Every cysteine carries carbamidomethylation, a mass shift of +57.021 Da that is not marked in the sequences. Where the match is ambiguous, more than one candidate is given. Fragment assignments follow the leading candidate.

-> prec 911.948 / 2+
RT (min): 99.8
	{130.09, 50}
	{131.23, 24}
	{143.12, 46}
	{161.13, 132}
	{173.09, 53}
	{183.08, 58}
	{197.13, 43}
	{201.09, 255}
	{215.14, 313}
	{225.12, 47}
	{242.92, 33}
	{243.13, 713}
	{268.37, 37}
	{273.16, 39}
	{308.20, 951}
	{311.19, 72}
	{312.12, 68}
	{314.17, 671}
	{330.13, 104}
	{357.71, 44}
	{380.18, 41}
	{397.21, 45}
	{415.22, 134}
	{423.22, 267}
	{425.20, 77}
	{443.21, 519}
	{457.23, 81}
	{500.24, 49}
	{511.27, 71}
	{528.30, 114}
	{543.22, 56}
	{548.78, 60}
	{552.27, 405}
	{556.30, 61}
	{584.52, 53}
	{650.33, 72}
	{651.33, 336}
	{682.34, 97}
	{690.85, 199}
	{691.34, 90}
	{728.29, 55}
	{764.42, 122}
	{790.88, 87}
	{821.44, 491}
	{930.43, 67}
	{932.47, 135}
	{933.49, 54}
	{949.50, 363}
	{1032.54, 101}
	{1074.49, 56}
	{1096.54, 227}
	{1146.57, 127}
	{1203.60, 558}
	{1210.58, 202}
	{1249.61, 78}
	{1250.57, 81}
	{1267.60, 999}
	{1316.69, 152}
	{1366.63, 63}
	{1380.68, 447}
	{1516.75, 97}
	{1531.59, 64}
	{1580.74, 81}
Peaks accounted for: none
Candidates: no peptide assigned

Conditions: The sample originates from Homo sapiens. Recorded for this sample: material: cell line lysate, R-catcher-enriched proteins; treatment: R-catcher pull-down (N-terminal arginylation binder); extract: whole-protein tryptic digest, high-pH RPLC fractionated; fraction: high-pH fraction 03. Protease for the digest: trypsin. The instrument in this experiment was Q Exactive; ions were fragmented by HCD.